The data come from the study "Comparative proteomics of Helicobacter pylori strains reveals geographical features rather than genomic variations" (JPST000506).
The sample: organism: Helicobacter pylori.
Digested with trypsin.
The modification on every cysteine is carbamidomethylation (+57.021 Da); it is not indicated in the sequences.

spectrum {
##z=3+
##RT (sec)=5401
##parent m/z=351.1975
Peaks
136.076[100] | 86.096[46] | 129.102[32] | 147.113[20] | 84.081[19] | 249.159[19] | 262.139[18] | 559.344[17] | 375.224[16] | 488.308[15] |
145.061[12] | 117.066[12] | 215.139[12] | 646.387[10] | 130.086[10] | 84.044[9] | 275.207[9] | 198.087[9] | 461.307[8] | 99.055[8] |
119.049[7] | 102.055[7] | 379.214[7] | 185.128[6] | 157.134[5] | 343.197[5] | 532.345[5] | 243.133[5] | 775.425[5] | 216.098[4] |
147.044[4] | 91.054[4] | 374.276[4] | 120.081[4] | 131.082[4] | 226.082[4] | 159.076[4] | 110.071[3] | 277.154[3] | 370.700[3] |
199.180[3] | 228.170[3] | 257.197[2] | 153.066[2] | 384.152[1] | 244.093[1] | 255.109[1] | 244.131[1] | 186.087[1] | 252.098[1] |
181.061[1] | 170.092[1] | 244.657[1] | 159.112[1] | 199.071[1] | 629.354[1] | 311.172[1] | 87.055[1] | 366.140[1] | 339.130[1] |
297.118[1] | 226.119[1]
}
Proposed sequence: YLENASVKK
Posterior probability: 99%
Precursor error: -0.3 ppm | Bonds covered: 7 of 8 | Source protein: Leucine--tRNA ligase (leuS, P56457) | Location: 784-792 | Organism: Helicobacter pylori | Observed mass: 1050.571 Da | Order not fixed by the main ion series: Y1-L2
Matched peaks:
84.044: immonium E-H2O
84.081: immonium K-NH3
86.096: immonium L/I
87.055: immonium N
102.055: immonium E
129.102: y1-H2O
130.086: y1-NH3
131.082: internal-AS-CO
136.076: immonium Y
147.113: y1
159.076: internal-AS
186.087: internal-NA
215.139: internal-LE-CO
216.098: internal-EN-CO
226.082: internal-EN-H2O
228.170: internal-VK
243.133: internal-LE
244.093: internal-EN
249.159: a2
257.197: y2-H2O
275.207: y2
277.154: b2
374.276: y3
379.214: y7-H2O^2
461.307: y4
532.345: y5
629.354: y6-NH3
646.387: y6
775.425: y7